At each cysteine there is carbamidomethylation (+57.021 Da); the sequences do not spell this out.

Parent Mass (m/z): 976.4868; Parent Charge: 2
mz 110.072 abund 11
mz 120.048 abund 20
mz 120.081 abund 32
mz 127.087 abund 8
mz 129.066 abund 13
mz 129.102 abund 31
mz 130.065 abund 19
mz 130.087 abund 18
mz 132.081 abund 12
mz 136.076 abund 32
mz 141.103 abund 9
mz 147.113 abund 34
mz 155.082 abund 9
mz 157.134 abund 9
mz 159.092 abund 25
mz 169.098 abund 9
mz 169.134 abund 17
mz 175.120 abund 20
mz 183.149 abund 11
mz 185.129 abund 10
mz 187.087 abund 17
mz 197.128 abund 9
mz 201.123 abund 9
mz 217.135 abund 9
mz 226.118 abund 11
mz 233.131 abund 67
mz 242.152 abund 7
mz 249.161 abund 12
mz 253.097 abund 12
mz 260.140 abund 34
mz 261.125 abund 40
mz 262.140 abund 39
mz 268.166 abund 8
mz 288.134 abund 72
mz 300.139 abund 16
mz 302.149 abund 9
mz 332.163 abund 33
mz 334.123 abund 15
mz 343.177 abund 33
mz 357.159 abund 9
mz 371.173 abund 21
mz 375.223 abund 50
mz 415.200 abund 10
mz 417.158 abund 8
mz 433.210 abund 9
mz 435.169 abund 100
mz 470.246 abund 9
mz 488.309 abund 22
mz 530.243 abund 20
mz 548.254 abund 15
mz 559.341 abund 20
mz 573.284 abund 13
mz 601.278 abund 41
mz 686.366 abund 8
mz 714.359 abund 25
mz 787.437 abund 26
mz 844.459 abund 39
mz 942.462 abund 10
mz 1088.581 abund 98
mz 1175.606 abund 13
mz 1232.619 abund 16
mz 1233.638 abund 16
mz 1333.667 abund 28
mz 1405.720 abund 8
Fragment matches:
147.113  y1
262.140  y2
375.223  y3
488.309  y4
559.341  y5
787.437  y7
844.459  y8
1088.581  y10
1175.606  y11
1232.619  y12
1333.667  y13
288.134  b2
435.169  b3
548.254  b4
129.102  y1-18
130.087  y1-17
371.173  b3-64
417.158  b3-18
530.243  b4-18
601.278  b5-18
260.140  a2
127.087  internal-GP-28
155.082  internal-GP
157.134  internal-IA-28
185.129  internal-IA
233.131  internal-M[Oxidation]I-28
261.125  internal-M[Oxidation]I
300.139  internal-PMA
302.149  internal-PFG
332.163  internal-M[Oxidation]IA
334.123  internal-WM[Oxidation]
357.159  internal-GPMA
433.210  internal-M[Oxidation]IAT
120.081  imm. F
159.092  imm. W
Candidates, best first: {"TWM[Oxidation]IATGSPFGPMAILDK": "99%"}
PTMs: oxidation on M3
Molecular formula: C89H138N20O25S2
Theoretical neutral mass: 1950.9583 Da
Bond coverage: 14 of 17
Residues the ladder does not order: T1-W2, P9-F10, P12-M13

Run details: Proteolysis was carried out with trypsin. Measured on Q Exactive. Note that fragments of known charge are reported as if singly charged.